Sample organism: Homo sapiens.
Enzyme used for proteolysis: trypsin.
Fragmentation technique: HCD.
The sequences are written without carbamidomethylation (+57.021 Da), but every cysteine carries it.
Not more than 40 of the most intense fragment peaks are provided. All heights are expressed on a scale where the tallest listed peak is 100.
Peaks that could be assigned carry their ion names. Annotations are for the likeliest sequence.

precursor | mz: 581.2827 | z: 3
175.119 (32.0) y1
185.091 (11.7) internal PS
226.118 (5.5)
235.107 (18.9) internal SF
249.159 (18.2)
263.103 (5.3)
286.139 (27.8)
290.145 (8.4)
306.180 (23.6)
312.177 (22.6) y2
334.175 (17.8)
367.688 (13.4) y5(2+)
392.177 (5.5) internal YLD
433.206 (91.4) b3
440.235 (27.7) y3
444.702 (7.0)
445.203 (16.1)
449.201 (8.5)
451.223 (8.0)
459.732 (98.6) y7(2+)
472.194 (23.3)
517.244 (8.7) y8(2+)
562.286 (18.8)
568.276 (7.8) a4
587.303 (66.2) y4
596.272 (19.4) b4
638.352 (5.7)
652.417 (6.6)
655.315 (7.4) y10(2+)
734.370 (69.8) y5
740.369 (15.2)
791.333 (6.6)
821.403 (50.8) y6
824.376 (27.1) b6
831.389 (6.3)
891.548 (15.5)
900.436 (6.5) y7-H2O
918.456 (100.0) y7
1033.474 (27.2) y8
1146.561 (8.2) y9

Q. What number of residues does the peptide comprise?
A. 13 residues.

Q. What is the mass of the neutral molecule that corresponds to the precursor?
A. 1740.826 Da, from (m/z − 1.00728) × 3.

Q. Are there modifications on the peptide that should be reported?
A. The answer is yes: acetylation on the N-terminus.

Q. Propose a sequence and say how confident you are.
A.
- (ac)-FDKYLDPSFFQHR (0.99)